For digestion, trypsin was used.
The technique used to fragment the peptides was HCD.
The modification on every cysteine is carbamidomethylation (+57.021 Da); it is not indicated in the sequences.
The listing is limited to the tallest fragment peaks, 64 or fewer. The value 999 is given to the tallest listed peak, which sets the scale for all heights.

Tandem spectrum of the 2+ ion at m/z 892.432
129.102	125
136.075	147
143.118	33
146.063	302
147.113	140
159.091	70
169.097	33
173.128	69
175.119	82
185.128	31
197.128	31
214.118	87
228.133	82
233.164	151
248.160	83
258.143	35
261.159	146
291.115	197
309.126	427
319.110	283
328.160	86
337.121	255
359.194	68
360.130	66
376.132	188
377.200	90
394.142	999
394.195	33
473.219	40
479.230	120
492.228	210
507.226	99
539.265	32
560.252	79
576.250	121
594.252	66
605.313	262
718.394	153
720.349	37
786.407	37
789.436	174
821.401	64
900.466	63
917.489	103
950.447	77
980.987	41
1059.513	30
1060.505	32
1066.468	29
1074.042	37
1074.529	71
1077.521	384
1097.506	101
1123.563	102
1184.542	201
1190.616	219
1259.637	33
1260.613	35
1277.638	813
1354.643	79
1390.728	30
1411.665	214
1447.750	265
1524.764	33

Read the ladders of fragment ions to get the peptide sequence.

For precursor m/z 892.432 and charge 2+: neutral mass 1782.849 Da.

Take water plus a proton (19.018) as the start and read the y series from the C-terminus:
y1 147.113: +128.095 = K
y2 248.160: +101.047 = T
y3 377.200: +129.040 = E
y4 492.228: +115.028 = D
y5 605.313: +113.085 = L/I
y6 718.394: +113.081 = L/I
y7 789.436: +71.042 = A
y8 917.489: +128.053 = Q
y9 1077.521: +160.032 = C(+57.02)
y10 1190.616: +113.095 = L/I
y11 1277.638: +87.022 = S
y12 1390.728: +113.090 = L/I
y13 1447.750: +57.022 = G
MH+ minus the last y ion: 336.11 = residues not identified by this step

In the b series, reading runs from the N-terminus and begins at a proton (1.007):
b ion 337.121: +336.114 = residues not identified by this step
b ion 394.142: +57.021 = G
b ion 507.226: +113.084 = L/I
b ion 594.252: +87.026 = S
b ion 1066.468: +472.216 = residues not identified by this step

Result: {336.114}GLSLCQALLDETK, incomplete where a mass is shown. Read L as L or I.

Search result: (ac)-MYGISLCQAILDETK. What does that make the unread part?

336.114: (ac)-MY, 336.114 by calculation
Whole peptide: calculated 1782.853 Da, measured 1782.849.

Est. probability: 0.99
Labelled peaks:
394.142: b3+
1277.638: y11+
309.126: a2+
1077.521: y9+
146.063: a1+
319.110: b2-H2O+
1447.750: y13+
605.313: y5+
337.121: b2+
1190.616: y10+
492.228: y4+
376.132: b3-H2O+
789.436: y7+
718.394: y6+
136.075: imm Y
147.113: y1+
129.102: y1-H2O+
576.250: b5-H2O+
479.230: a4+
917.489: y8+
507.226: b4+
377.200: y3+
248.160: y2+
359.194: y3-H2O+
360.130: internal-CQA
594.252: b5+
900.466: y8-NH3+
473.219: internal-LCQA
1260.613: y11-NH3+
258.143: internal-GIS
1259.637: y11-H2O+
539.265: y9++
1060.505: y9-NH3+
185.128: internal-AI
1390.728: y12+
1059.513: y9-H2O+
1066.468: b9+